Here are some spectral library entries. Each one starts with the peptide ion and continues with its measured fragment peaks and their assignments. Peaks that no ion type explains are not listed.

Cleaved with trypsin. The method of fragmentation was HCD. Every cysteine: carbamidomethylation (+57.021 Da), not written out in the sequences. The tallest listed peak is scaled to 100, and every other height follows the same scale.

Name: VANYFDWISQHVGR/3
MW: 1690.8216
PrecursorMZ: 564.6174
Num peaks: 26
120.0792 10 Imm-F
143.1157 32 a2
159.0921 9 Imm-W
171.1115 20 b2
186.0876 8 internal AN
232.1413 16 y2
250.1188 16 internal NY-CO
278.1126 16 internal NY
285.1557 15 b3
331.2094 10 y3
349.1492 6 internal ANY
448.2201 9 b4
449.1805 7 internal FDW
468.2618 8 y4
469.8981 7 y11 3+
491.7653 11 y8 2+
549.2807 15 y9 2+
622.8107 43 y10 2+
683.3620 17 y6
704.3462 33 y11 2+
752.8437 17 y12-NH3 2+
761.3677 100 y12 2+
788.3729 8 y13-NH3 2+
796.8848 30 y13 2+
982.5359 11 y8
1244.6101 11 y10
Match confidence: 99%

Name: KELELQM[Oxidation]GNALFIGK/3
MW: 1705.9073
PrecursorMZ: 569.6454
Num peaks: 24
101.0710 25 Imm-Q
120.0795 63 Imm-F
129.1019 100 y1-H2O
130.0857 21 y1-NH3
147.1120 28 y1
204.1318 46 y2
317.2136 69 y3
436.2123 22 b7-NH3 2+
444.7253 43 b7 2+
464.2853 45 y4
500.2729 30 b4
548.3096 76 parent-CH4SO 3+
557.2585 50 b10-NH3 2+
563.6381 23 parent-H2O 3+
563.9695 43 parent-NH3 3+
565.7845 57 b10 2+
577.3730 71 y5
613.3564 71 b5
622.3133 23 b11 2+
648.4050 59 y6
695.8574 23 b12 2+
741.4144 26 b6
819.4755 32 y8
966.5170 31 y9
Match confidence: 99%